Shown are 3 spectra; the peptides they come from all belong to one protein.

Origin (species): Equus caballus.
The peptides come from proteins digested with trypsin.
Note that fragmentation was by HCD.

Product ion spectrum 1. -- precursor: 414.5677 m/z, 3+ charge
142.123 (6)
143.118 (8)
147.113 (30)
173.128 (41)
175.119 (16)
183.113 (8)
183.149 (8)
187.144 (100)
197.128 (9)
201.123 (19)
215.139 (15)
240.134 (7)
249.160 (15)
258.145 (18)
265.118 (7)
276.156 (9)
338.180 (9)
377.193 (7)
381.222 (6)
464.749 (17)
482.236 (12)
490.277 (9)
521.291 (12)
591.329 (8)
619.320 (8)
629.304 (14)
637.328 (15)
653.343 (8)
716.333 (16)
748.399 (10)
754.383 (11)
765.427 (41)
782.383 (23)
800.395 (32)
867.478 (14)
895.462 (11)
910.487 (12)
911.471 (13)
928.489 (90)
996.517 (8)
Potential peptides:
1) VTLYGRLYEK (confident, 99%)
Matched peaks:
142.123 (6) unassigned
143.118 (8) unassigned
147.113 (30) y1
173.128 (41) a2
175.119 (16) unassigned
183.113 (8) b2-H2O
183.149 (8) unassigned
187.144 (100) internal-TL-CO
197.128 (9) internal-TL-H2O
201.123 (19) b2
215.139 (15) internal-TL
240.134 (7) unassigned
249.160 (15) unassigned
258.145 (18) y2-H2O
265.118 (7) unassigned
276.156 (9) y2
338.180 (9) unassigned
377.193 (7) internal-YGR
381.222 (6) unassigned
464.749 (17) y7++
482.236 (12) unassigned
490.277 (9) internal-LYGR
521.291 (12) y8++
591.329 (8) unassigned
619.320 (8) unassigned
629.304 (14) unassigned
637.328 (15) unassigned
653.343 (8) unassigned
716.333 (16) unassigned
748.399 (10) y6-NH3
754.383 (11) unassigned
765.427 (41) y6
782.383 (23) unassigned
800.395 (32) unassigned
867.478 (14) unassigned
895.462 (11) unassigned
910.487 (12) y7-H2O
911.471 (13) y7-NH3
928.489 (90) y7
996.517 (8) unassigned

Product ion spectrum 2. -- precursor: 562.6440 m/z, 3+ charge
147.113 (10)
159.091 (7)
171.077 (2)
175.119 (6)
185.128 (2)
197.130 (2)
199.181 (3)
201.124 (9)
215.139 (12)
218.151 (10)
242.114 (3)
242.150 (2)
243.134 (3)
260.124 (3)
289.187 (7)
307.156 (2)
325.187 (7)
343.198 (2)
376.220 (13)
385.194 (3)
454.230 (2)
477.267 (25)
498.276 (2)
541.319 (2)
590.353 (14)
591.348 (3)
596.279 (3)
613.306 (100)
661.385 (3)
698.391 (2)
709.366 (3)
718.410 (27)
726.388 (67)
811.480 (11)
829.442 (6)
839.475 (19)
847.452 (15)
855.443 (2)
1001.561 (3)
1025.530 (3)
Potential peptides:
1) NRNLDLLEGAITSAAK (confident, 99%)
Matched peaks:
147.113 (10) y1
159.091 (7) unassigned
171.077 (2) unassigned
175.119 (6) unassigned
185.128 (2) internal-AI
197.130 (2) internal-IT-H2O
199.181 (3) unassigned
201.124 (9) y2-NH3
215.139 (12) internal-IT
218.151 (10) y2
242.114 (3) internal-TSA-H2O
242.150 (2) internal-GAI
243.134 (3) internal-LE
260.124 (3) internal-TSA
289.187 (7) y3
307.156 (2) b5++
325.187 (7) unassigned
343.198 (2) internal-GAIT
376.220 (13) y4
385.194 (3) b3
454.230 (2) unassigned
477.267 (25) y5
498.276 (2) b4
541.319 (2) unassigned
590.353 (14) y6
591.348 (3) unassigned
596.279 (3) b5-NH3
613.306 (100) b5
661.385 (3) y7
698.391 (2) a6
709.366 (3) b6-NH3
718.410 (27) y8
726.388 (67) b6
811.480 (11) a7
829.442 (6) y9-H2O
839.475 (19) b7
847.452 (15) y9
855.443 (2) unassigned
1001.561 (3) unassigned
1025.530 (3) b9

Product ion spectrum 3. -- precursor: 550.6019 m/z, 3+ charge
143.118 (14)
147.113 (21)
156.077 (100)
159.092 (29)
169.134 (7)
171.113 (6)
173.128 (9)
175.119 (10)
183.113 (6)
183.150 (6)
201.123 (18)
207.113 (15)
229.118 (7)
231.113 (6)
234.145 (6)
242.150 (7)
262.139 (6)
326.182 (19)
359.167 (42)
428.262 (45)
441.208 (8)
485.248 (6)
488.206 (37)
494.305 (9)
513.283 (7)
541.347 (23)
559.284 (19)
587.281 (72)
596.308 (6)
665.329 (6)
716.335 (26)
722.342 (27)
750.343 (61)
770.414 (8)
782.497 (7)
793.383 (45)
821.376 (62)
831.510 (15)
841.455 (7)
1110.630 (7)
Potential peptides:
1) RSDEVYALGAFDGLH (confident, 99%)
Matched peaks:
143.118 (14) internal-LG-CO
147.113 (21) unassigned
156.077 (100) y1
159.092 (29) unassigned
169.134 (7) unassigned
171.113 (6) internal-LG
173.128 (9) unassigned
175.119 (10) unassigned
183.113 (6) unassigned
183.150 (6) unassigned
201.123 (18) internal-EV-CO
207.113 (15) unassigned
229.118 (7) internal-EV
231.113 (6) unassigned
234.145 (6) unassigned
242.150 (7) internal-ALG
262.139 (6) unassigned
326.182 (19) y3
359.167 (42) b3
428.262 (45) unassigned
441.208 (8) y4
485.248 (6) unassigned
488.206 (37) b4
494.305 (9) unassigned
513.283 (7) unassigned
541.347 (23) unassigned
559.284 (19) a5
587.281 (72) b5
596.308 (6) unassigned
665.329 (6) unassigned
716.335 (26) y7
722.342 (27) a6
750.343 (61) b6
770.414 (8) unassigned
782.497 (7) unassigned
793.383 (45) a7
821.376 (62) b7
831.510 (15) unassigned
841.455 (7) unassigned
1110.630 (7) unassigned

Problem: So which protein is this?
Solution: Pantetheinase (VNN1, F6Z129).

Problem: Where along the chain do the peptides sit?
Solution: NRNLDLLEGAITSAAK (55-70), RSDEVYALGAFDGLH (374-388), VTLYGRLYEK (474-483).

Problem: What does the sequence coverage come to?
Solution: 8% of the sequence (41 out of 516 residues).